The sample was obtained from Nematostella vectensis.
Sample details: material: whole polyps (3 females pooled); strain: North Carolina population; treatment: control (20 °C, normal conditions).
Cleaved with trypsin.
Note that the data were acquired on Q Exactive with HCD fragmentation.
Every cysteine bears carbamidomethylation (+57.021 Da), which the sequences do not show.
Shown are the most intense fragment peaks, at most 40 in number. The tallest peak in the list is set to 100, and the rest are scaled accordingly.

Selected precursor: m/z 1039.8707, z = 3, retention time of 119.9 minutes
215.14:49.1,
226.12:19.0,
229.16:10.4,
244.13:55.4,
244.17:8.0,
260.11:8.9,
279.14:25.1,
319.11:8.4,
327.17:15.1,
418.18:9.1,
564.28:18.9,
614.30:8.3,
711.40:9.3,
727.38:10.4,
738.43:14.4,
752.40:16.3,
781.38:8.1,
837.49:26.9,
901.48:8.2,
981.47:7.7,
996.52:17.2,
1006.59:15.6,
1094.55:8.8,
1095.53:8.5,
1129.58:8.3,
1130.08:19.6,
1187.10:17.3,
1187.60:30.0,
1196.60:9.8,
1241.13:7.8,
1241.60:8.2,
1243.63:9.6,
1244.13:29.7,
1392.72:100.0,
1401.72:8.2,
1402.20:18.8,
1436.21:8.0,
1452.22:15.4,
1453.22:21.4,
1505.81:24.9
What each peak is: y5 = 564.28, y9 = 996.52, y11 = 1196.60, y13 = 1392.72, y14 = 1505.81, y22 2+ = 1129.58, y23 2+ = 1187.10, y28 2+ = 1452.22, b2 = 215.14, b6-H2O = 614.30, b7-H2O = 727.38, internal TGC = 319.11, internal TGCV = 418.18, y22 2+ iso1 = 1130.08, y23 2+ iso1 = 1187.60
Proposed peptide: TLTGCVIDSGDGVTHVIPVAEGYVIGSCIK - strong
Calculated monoisotopic mass: 3116.5522 Da; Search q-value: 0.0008; From protein: Actin-related protein 3 (NEMVEDRAFT_v1g165941, A7S3B3); Location: 162-191; Taxon: Nematostella vectensis; Observed mass: 3116.590 Da